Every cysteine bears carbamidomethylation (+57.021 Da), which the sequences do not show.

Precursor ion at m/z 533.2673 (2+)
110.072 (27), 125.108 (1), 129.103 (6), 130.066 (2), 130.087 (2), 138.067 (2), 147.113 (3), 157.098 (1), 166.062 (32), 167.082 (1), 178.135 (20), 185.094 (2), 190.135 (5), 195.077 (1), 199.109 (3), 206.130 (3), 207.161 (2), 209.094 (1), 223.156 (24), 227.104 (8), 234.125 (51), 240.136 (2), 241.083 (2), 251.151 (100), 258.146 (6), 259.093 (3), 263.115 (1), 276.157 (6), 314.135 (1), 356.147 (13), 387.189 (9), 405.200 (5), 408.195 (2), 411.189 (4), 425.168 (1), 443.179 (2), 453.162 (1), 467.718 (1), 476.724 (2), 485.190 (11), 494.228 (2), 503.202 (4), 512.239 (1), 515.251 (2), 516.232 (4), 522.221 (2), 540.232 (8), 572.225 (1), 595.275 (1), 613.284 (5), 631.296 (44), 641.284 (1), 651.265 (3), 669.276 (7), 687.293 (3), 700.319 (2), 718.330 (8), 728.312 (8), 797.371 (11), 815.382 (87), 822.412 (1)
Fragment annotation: 147.113: y1+, 276.157: y2+, 405.200: y3+, 631.296: y5+, 718.330: y6+, 815.382: y7+, 408.195: y7++, 476.724: y8++, 251.151: b2+, 129.103: y1-H2O+, 130.087: y1-NH3+, 258.146: y2-H2O+, 387.189: y3-H2O+, 516.232: y4-H2O+, 613.284: y5-H2O+, 700.319: y6-H2O+, 797.371: y7-H2O+, 467.718: y8-H2O++, 223.156: a2+, 157.098: internal-PS-CO, 167.082: internal-PS-H2O, 185.094: internal-PS, 199.109: internal-PE-CO, 209.094: internal-PE-H2O, 227.104: internal-PE, 241.083: internal-EE-H2O, 259.093: internal-EE, 314.135: internal-SPE, 356.147: internal-PEE, 411.189: internal-PSPE, 443.179: internal-SPEE, 485.190: internal-PEEE, 540.232: internal-PSPEE, 669.276: internal-PSPEEE, 110.072: imm H
Likeliest peptide: LHPSPEEEK
Certainty: very high
Close rivals: nothing close
Elemental formula: C46H72N12O17
Monoisotopic mass: 1064.5138 Da
Mass error: +5.8 ppm
Bonds covered: 7 of 8
Protein: Small ribosomal subunit protein eS27 (RPS27, P42677)
Organism: Homo sapiens

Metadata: The sample under study is from Homo sapiens. Fragmentation method: HCD.